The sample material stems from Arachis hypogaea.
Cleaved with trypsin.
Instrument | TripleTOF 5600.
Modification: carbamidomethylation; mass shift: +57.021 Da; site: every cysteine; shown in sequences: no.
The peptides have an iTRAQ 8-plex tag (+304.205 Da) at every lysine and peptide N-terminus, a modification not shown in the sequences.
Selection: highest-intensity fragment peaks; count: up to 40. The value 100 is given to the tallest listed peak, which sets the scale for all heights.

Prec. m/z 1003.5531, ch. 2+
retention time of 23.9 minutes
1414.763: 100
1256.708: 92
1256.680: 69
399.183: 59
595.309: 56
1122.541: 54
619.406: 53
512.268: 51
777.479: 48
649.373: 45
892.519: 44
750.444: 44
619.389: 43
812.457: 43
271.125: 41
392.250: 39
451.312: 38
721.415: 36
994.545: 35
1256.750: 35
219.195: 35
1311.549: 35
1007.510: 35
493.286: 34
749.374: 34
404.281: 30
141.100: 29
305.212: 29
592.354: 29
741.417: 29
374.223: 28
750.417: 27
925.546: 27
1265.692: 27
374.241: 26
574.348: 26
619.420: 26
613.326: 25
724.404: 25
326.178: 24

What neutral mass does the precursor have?
In daltons, 2005.092, from (m/z − 1.00728) × 2.

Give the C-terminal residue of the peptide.
R (arginine).

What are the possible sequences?
STVGTPAYIAPEVLQR
ID confidence: confident, 99%
Lower-ranked matches: none

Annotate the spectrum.
y13 at 1414.763 | y11 at 1256.708 | b4 at 649.373 | y7 at 812.457 | b1 at 392.250 | precursor-H2O^2+ at 994.545 | b2 at 493.286 | cleaved tag at 305.212 | b3 at 592.354 | y6 at 741.417 | b5 at 750.417 | y8 at 925.546 | b10 at 1265.692 | b3-H2O at 574.348 | int PAYIAP at 613.326 | y6-NH3 at 724.404